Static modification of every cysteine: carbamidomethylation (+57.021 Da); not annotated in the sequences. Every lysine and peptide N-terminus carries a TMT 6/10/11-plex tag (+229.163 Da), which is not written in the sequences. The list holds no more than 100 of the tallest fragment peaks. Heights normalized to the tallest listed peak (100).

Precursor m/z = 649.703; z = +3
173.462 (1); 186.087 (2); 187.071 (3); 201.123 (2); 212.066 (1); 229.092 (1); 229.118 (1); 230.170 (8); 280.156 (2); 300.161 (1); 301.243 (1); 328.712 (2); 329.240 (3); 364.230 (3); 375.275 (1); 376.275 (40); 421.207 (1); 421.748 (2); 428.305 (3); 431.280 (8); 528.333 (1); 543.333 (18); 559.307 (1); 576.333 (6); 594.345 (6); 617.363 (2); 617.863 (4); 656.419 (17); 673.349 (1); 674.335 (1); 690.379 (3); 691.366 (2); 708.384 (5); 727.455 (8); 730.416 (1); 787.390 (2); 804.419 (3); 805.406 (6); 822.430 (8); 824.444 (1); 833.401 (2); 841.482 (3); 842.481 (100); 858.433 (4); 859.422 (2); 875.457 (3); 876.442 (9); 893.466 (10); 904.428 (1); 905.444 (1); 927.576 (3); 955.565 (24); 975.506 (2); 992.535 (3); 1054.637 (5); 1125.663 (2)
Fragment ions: 376.275 (y1+), 594.345 (y2+), 708.384 (y3+), 822.430 (y4+), 893.466 (y5+), 992.535 (y6+), 329.240 (b1+), 428.305 (b2+), 543.333 (b3+), 656.419 (b4+), 727.455 (b5+), 842.481 (b6+), 955.565 (b7+), 1054.637 (b8+), 1125.663 (b9+), 576.333 (y2-H2O+), 690.379 (y3-H2O+), 691.366 (y3-NH3+), 804.419 (y4-H2O+), 805.406 (y4-NH3+), 876.442 (y5-NH3+), 975.506 (y6-NH3+), 301.243 (a1+), 927.576 (a7+), 186.087 (AN internal), 187.071 (AD internal), 201.123 (DL-CO internal), 229.092 (NN internal), 229.118 (DL internal), 230.170 (cleaved tag)
Rank 1: VVDLADIVANNW[+31.9898]K, 90%
Modifications: dioxidation on W12 | Chemical formula: C82[13C]8H145N19[15N]2O26 | Monoisotopic mass: 1946.0879 Da | Cleavages seen: 12 of 12

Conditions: The analysed material came from Arabidopsis thaliana. Conditions of this sample: material: seedling. The proteins had been digested by trypsin. The instrument was Q Exactive, and the fragmentation method was HCD.